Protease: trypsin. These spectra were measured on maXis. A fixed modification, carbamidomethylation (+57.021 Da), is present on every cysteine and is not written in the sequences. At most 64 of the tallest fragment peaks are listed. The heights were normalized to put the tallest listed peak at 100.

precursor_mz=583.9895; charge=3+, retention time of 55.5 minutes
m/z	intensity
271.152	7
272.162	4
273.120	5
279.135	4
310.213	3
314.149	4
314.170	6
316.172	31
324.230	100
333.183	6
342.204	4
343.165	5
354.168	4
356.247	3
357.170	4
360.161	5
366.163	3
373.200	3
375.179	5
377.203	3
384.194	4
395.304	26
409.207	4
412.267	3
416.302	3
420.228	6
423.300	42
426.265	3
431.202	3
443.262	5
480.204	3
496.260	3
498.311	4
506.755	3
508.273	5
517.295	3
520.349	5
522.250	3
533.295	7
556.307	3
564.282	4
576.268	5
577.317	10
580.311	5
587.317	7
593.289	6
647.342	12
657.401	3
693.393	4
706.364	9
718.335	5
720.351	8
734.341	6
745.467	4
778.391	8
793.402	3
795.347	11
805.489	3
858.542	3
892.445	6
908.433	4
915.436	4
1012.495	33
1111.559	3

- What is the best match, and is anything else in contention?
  {"MAIPLLVPHMNLSDAK": "99%"}

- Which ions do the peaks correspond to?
  310.213: internal LVP | 316.172: b3 | 324.230: internal IPL | 333.183: y3 | 366.163: internal PHM | 423.300: internal PLLV | 480.204: internal PHMN | 506.755: y9^2 | 533.295: y5 | 593.289: internal PHMNL | 647.342: y6 | 778.391: y7 | 793.402: b15-H2O^2 | 915.436: y8 | 1012.495: y9 | 1111.559: y10

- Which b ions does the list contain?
  b3.